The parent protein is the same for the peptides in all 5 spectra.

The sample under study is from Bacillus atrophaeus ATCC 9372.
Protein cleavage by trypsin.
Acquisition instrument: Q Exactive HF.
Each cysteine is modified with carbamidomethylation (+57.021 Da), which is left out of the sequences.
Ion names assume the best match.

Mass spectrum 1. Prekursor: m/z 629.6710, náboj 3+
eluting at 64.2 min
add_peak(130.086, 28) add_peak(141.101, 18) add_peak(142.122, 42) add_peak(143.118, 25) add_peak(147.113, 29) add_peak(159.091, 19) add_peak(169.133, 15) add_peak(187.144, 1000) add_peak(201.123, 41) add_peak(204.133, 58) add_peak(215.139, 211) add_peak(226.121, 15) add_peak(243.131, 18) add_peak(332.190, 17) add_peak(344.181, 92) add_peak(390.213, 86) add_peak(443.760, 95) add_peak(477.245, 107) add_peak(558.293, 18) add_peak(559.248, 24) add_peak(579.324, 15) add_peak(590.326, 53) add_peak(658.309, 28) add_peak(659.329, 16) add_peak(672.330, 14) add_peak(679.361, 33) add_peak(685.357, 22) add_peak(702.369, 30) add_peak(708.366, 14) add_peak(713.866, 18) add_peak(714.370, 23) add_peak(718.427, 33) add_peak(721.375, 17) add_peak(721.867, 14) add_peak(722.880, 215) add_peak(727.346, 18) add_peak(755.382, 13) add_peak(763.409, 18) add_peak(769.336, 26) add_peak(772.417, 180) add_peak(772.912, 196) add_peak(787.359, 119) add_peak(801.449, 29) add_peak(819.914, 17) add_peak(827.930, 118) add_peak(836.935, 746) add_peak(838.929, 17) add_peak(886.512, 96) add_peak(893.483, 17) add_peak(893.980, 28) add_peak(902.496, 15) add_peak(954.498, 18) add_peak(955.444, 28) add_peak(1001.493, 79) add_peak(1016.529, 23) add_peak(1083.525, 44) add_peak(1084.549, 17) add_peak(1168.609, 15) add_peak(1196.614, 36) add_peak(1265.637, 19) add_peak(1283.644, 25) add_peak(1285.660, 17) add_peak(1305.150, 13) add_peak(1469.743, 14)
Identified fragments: 147.11 (y1 +K); 204.13 (y2 +G); 390.21 (y3 +W); 477.25 (y4 +S); 590.33 (y5 +L); 718.43 (y6 +K); 886.51 (y8 +PA); 443.76 (y8++); 579.32 (y10++ +RD); 679.36 (y12++ +AE); 722.88 (y13++ +S); 772.42 (y14++ +V); 836.94 (y15++ +E); 558.29 (y15+++); 893.48 (y16++ +I); 215.14 (b2 +TI); 344.18 (b3 +E); 1001.49 (b9); 130.09 (y1-NH3); 714.37 (y13-NH3++); 763.41 (y14-H2O++); 827.93 (y15-H2O++); 187.14 (a2); 201.12 (int(LS)); 159.09 (W immonium); 772.91 (y14++ iso1); 893.98 (y16++ iso1)
Peptide: TIEVSAERDPAKLSWGK 0.99

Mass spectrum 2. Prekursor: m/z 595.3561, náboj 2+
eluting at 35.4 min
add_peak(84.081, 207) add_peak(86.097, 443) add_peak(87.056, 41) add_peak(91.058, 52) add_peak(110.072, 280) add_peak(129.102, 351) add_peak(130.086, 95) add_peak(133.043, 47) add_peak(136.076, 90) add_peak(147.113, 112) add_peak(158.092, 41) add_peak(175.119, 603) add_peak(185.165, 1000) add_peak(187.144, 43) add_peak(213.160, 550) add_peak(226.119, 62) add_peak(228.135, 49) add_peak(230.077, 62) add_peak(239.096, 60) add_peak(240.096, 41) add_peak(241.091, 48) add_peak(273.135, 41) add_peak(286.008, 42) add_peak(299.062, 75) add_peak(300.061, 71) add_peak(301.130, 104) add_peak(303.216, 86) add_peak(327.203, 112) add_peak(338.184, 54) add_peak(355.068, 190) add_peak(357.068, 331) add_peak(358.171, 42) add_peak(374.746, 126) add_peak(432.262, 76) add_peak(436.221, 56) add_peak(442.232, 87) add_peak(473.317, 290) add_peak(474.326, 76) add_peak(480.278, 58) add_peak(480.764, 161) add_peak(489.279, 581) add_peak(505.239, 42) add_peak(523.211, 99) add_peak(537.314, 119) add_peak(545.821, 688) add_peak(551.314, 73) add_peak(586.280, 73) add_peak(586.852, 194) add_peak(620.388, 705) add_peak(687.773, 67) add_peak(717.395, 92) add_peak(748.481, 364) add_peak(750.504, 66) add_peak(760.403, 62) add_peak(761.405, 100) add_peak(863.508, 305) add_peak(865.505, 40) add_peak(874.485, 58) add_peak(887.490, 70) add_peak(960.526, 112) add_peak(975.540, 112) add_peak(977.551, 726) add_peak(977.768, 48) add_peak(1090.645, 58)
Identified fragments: 175.12 (y1 +R); 303.22 (y2 +K); 473.32 (y4 +GI); 620.39 (y5 +F); 748.48 (y6 +K); 374.75 (y6++); 863.51 (y7 +D); 432.26 (y7++); 977.55 (y8 +N); 489.28 (y8++); 1090.65 (y9 +L); 545.82 (y9++); 213.16 (b2 +VL); 327.20 (b3 +N); 442.23 (b4 +D); 717.40 (b6 +KF); 887.49 (b8 +GI); 158.09 (y1-NH3); 960.53 (y8-NH3); 480.28 (y8-H2O++); 480.76 (y8-NH3++); 537.31 (y9-NH3++); 185.17 (a2); 586.85 (precursor-NH3++); 228.14 (int(LN)); 230.08 (int(ND)); 358.17 (int(NDK)); 505.24 (int(NDKF)); 84.08 (K-NH3 immonium); 86.10 (L/I immonium); 87.06 (N immonium)
Peptide: VLNDKFGIKR 0.99

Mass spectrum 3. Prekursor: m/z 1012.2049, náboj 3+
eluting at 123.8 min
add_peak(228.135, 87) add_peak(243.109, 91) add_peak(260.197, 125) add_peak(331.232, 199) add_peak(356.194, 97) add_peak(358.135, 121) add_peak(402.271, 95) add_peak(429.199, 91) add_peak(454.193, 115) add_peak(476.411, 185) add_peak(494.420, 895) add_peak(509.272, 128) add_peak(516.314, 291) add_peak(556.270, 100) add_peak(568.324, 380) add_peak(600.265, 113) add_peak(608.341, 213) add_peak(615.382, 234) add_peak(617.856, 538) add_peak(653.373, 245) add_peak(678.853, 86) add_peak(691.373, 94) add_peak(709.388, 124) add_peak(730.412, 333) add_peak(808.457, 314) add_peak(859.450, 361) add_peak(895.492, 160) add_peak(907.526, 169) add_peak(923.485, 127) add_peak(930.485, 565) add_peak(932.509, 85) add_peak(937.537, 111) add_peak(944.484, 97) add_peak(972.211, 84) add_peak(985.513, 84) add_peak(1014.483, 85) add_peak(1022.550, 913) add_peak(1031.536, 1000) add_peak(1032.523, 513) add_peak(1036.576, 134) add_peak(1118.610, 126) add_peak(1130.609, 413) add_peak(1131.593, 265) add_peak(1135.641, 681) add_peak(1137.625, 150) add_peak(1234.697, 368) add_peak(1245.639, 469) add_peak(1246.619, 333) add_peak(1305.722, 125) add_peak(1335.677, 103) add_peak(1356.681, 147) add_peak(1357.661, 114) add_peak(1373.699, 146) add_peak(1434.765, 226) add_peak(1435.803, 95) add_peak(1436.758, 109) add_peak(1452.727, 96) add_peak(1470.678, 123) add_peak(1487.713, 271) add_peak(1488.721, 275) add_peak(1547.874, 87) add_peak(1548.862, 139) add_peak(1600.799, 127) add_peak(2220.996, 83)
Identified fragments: 260.20 (y2 +LK); 331.23 (y3 +A); 402.27 (y4 +A); 516.31 (y5 +N); 615.38 (y6 +V); 730.41 (y7 +D); 859.45 (y8 +E); 930.49 (y9 +A); 1031.54 (y10 +T); 1130.61 (y11 +V); 1245.64 (y12 +D); 1373.70 (y13 +Q); 1487.71 (y14 +N); 1600.80 (y15 +L); 509.27 (b5); 608.34 (b6 +V); 808.46 (b8 +SL); 907.53 (b9 +V); 1022.55 (b10 +D); 1135.64 (b11 +L); 1234.70 (b12 +V); 1305.72 (b13 +A); 1434.77 (b14 +E); 1547.87 (b15 +L); 1356.68 (y13-NH3); 1470.68 (y14-NH3); 1118.61 (b11-NH3); 228.14 (int(LN)); 243.11 (int(NQ)); 356.19 (int(LNQ)); 358.14 (int(NQD)); 1488.72 (y14 iso1)
Peptide: VPTPNVSLVDLVAELNQDVTAEDVNAALK 0.98

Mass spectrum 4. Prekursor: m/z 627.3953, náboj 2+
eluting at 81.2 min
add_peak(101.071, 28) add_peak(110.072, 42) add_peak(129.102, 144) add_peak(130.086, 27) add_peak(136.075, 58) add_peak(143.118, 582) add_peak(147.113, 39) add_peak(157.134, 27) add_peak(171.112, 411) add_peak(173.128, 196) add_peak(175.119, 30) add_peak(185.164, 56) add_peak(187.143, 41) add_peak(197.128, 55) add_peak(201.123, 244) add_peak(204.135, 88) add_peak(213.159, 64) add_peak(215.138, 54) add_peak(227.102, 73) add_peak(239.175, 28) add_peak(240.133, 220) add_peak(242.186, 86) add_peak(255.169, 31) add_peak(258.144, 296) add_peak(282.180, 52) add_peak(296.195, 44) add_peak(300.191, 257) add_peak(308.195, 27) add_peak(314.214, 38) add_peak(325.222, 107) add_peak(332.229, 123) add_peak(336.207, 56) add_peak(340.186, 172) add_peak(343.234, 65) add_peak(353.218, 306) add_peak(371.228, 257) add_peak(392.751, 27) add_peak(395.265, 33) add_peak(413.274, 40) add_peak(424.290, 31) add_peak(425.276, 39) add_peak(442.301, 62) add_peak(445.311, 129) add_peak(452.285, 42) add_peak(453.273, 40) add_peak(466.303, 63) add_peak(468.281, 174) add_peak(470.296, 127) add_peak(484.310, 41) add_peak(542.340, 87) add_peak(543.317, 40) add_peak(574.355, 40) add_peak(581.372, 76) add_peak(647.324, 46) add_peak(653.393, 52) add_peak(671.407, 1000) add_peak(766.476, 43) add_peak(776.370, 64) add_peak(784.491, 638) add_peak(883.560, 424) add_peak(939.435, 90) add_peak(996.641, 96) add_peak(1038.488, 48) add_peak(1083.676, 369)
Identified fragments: 147.11 (y1 +K); 204.14 (y2 +G); 332.23 (y3 +K); 445.31 (y4 +L); 574.36 (y5 +E); 671.41 (y6 +P); 336.21 (y6++); 784.49 (y7 +L); 392.75 (y7++); 883.56 (y8 +V); 996.64 (y9 +L); 1083.68 (y10 +S); 542.34 (y10++); 171.11 (b2 +AV); 258.14 (b3 +S); 371.23 (b4 +L); 470.30 (b5 +V); 129.10 (y1-H2O); 130.09 (y1-NH3); 653.39 (y6-H2O); 766.48 (y7-H2O); 240.13 (b3-H2O); 353.22 (b4-H2O); 452.29 (b5-H2O); 143.12 (a2); 343.23 (a4); 442.30 (a5); 173.13 (int(SL-CO)); 185.16 (int(LV-CO)); 201.12 (int(SL)); 213.16 (int(LV)); 227.10 (int(PE)); 242.19 (int(LK)); 282.18 (int(VSL-H2O)); 300.19 (int(VSL)); 340.19 (int(LPE)); 413.27 (int(SLVL)); 453.27 (int(LPEL)); 468.28 (int(PELK))
Peptide: AVSLVLPELKGK 0.99

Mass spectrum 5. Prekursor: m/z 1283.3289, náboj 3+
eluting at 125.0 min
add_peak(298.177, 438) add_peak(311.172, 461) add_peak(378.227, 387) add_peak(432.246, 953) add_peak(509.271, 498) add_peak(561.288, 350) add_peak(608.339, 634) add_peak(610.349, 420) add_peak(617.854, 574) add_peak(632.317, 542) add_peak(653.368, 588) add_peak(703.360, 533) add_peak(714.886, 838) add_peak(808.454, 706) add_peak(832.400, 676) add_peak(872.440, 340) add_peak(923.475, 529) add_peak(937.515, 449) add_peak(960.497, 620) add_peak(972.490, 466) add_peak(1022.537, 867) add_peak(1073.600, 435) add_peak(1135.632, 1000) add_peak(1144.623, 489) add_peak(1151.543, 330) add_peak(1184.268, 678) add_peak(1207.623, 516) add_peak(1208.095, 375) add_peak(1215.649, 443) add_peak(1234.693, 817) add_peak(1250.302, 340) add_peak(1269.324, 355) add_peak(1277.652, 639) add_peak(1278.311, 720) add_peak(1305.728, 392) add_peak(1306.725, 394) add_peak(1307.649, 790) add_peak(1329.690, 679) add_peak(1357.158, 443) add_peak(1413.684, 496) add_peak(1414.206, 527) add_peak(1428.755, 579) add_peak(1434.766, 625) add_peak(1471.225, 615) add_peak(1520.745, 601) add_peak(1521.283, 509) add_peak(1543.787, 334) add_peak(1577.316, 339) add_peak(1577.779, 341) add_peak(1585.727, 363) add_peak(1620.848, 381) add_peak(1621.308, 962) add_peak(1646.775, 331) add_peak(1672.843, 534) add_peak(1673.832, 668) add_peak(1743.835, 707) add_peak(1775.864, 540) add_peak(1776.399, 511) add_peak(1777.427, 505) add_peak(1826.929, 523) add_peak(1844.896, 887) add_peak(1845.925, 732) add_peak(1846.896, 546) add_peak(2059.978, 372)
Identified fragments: 432.25 (y4); 561.29 (y5 +E); 632.32 (y6 +A); 703.36 (y7 +A); 832.40 (y8 +E); 960.50 (y9 +K); 1073.60 (y10 +L); 1144.62 (y11 +A); 1215.65 (y12 +A); 1329.69 (y13 +N); 1428.76 (y14 +V); 714.89 (y14++); 1543.79 (y15 +D); 1672.84 (y16 +E); 872.44 (y17++ +A); 1844.90 (y18 +T); 972.49 (y19++ +V); 1207.62 (y23++); 1307.65 (y25++ +AE); 1357.16 (y26++ +V); 1471.23 (y28++ +DL); 1520.75 (y29++ +V); 1577.32 (y30++ +L); 1620.85 (y31++ +S); 1184.27 (y34+++ +PNV); 1250.30 (y36+++ +PT); 298.18 (b3 +VPT); 509.27 (b5 +PN); 608.34 (b6 +V); 808.45 (b8 +SL); 1022.54 (b10 +VD); 1135.63 (b11 +L); 1234.69 (b12 +V); 1305.73 (b13 +A); 1434.77 (b14 +E); 1826.93 (y18-H2O); 1277.65 (precursor-NH3+++); 311.17 (int(PNV)); 1306.73 (b13 iso1); 1673.83 (y16 iso1)
Peptide: VPTPNVSLVDLVAELNQDVTAEDVNAALKEAAEGDLK 0.99

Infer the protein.
Glyceraldehyde-3-phosphate dehydrogenase (BATR1942_14955, A0ABM5M1G9).

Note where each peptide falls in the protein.
TIEVSAERDPAKLSWGK (71-87), VLNDKFGIKR (163-172), AVSLVLPELKGK (215-226), VPTPNVSLVDLVAELNQDVTAEDVNAALK (234-262), VPTPNVSLVDLVAELNQDVTAEDVNAALKEAAEGDLK (234-270).

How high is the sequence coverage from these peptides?
The protein has 335 residues and they cover 76 of them (23%).